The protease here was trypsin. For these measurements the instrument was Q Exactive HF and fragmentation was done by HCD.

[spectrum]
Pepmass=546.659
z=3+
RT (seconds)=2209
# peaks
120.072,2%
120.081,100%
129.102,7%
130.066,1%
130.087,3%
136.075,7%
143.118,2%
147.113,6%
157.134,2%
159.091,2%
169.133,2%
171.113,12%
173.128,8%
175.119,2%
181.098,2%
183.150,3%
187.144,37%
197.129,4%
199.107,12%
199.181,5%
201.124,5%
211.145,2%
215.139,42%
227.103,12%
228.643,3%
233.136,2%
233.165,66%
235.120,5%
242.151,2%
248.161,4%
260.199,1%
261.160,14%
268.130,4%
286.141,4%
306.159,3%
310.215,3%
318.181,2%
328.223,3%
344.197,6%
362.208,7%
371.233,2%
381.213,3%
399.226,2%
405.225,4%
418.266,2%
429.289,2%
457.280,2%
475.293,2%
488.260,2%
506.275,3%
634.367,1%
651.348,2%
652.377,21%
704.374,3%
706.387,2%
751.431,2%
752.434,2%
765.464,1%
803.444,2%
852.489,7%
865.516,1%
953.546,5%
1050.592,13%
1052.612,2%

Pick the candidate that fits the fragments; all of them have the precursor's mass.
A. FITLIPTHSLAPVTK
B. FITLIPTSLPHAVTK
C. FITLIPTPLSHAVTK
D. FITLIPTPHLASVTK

Option: B; peptide: FITLIPTSLPHAVTK.

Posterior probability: 0.99
Interpreted peaks:
  147.113 y1
  248.161 y2
  418.266 y4
  652.377 y6
  765.464 y7
  852.489 y8
  953.546 y9
  1050.592 y10
  261.160 b2
  362.208 b3
  475.293 b4
  129.102 y1-H2O
  130.087 y1-NH3
  201.124 y4-NH3++
  634.367 y6-H2O
  318.181 y6-NH3++
  344.197 b3-H2O
  457.280 b4-H2O
  233.165 a2
  143.118 internal-AV-CO
  171.113 internal-AV
  181.098 internal-PT-H2O
  183.150 internal-IP-CO
  187.144 internal-IT-CO
  197.129 internal-IT-H2O
  199.107 internal-PT
  211.145 internal-IP
  215.139 internal-IT
  235.120 internal-PH
  268.130 internal-PTS-H2O
  286.141 internal-PTS
  306.159 internal-PHA
  310.215 internal-ITL-H2O
  328.223 internal-ITL
  399.226 internal-IPTS
  405.225 internal-PHAV
  506.275 internal-PHAVT
  120.081 imm. F